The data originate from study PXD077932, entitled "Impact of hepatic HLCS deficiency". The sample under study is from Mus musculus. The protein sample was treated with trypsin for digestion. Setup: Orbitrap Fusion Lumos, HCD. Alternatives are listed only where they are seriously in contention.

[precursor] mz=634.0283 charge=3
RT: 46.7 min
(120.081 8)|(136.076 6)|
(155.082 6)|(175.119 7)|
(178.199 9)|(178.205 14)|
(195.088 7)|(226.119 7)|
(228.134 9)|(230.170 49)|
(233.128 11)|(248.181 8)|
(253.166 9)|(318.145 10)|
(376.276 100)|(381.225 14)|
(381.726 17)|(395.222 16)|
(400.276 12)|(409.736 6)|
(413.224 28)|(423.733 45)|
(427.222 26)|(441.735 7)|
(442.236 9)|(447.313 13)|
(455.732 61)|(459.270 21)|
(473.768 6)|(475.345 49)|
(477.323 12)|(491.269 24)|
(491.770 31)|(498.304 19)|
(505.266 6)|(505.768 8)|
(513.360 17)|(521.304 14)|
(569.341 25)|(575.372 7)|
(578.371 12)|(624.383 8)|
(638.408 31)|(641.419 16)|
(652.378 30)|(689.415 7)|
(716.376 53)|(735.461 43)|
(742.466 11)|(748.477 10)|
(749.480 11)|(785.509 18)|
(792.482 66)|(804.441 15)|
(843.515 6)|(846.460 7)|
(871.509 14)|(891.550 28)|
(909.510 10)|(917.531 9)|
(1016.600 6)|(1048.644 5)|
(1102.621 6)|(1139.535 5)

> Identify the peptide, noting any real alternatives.
IRIDAM(ox)HGVVGPYVK(tmt)
Assignment confidence: very strong, 99%

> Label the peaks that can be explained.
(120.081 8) [n/a]|(136.076 6) [imm Y]|
(155.082 6) [GP internal]|(175.119 7) [n/a]|
(178.199 9) [n/a]|(178.205 14) [n/a]|
(195.088 7) [HG internal]|(226.119 7) [n/a]|
(228.134 9) [n/a]|(230.170 49) [tag ion]|
(233.128 11) [n/a]|(248.181 8) [n/a]|
(253.166 9) [b2-17]|(318.145 10) [GPY internal]|
(376.276 100) [y1]|(381.225 14) [n/a]|
(381.726 17) [n/a]|(395.222 16) [n/a]|
(400.276 12) [n/a]|(409.736 6) [n/a]|
(413.224 28) [n/a]|(423.733 45) [n/a]|
(427.222 26) [b7(2+)]|(441.735 7) [n/a]|
(442.236 9) [n/a]|(447.313 13) [n/a]|
(455.732 61) [b8(2+)]|(459.270 21) [n/a]|
(473.768 6) [n/a]|(475.345 49) [y2]|
(477.323 12) [n/a]|(491.269 24) [n/a]|
(491.770 31) [n/a]|(498.304 19) [b4]|
(505.266 6) [b9(2+)]|(505.768 8) [b9(2+) M+1]|
(513.360 17) [n/a]|(521.304 14) [n/a]|
(569.341 25) [b5]|(575.372 7) [n/a]|
(578.371 12) [n/a]|(624.383 8) [n/a]|
(638.408 31) [y3]|(641.419 16) [n/a]|
(652.378 30) [b6-64]|(689.415 7) [n/a]|
(716.376 53) [b6]|(735.461 43) [y4]|
(742.466 11) [n/a]|(748.477 10) [n/a]|
(749.480 11) [n/a]|(785.509 18) [n/a]|
(792.482 66) [y5]|(804.441 15) [n/a]|
(843.515 6) [n/a]|(846.460 7) [b8-64]|
(871.509 14) [n/a]|(891.550 28) [y6]|
(909.510 10) [n/a]|(917.531 9) [n/a]|
(1016.600 6) [n/a]|(1048.644 5) [n/a]|
(1102.621 6) [n/a]|(1139.535 5) [n/a]